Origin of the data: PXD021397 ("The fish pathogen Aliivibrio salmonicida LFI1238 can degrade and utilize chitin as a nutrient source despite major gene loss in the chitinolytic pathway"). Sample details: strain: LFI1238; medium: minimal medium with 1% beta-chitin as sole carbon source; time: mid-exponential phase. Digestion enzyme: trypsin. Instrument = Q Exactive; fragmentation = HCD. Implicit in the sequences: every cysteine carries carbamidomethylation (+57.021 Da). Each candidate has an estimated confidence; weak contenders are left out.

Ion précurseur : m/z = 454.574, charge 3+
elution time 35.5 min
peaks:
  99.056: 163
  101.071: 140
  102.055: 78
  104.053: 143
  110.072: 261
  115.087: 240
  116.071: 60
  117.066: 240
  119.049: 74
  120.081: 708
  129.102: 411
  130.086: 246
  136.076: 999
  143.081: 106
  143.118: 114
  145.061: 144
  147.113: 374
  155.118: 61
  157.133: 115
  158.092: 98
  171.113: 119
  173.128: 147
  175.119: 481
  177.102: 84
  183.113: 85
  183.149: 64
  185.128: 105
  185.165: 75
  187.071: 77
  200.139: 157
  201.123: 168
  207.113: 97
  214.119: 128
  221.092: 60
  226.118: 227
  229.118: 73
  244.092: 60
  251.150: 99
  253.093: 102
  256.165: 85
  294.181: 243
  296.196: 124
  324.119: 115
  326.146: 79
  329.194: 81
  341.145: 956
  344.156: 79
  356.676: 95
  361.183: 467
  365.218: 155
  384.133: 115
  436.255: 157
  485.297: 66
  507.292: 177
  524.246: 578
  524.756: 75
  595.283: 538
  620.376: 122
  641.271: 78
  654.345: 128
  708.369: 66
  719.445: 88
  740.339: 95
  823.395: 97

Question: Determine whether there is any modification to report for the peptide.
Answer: None to report.

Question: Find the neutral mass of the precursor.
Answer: 1360.700 Da, from (m/z − 1.00728) × 3.

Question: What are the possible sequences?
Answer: LSIPQDLAYGER [0.99]

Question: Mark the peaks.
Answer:
* 101.07 = immonium Q
* 102.06 = immonium E
* 136.08 = immonium Y
* 158.09 = y1-NH3
* 173.13 = a2
* 175.12 = y1
* 183.11 = b2-H2O
* 201.12 = b2
* 296.20 = b3-H2O
* 341.15 = internal PQD
* 344.16 = y3-NH3
* 361.18 = y3
* 524.25 = y4
* 524.76 = y9(2+)
* 595.28 = y5
* 654.35 = b6
* 708.37 = y6
* 823.40 = y7

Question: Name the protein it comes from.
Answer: Peptidyl-prolyl cis-trans isomerase (fklB, B6ELM8), residues 173 to 184.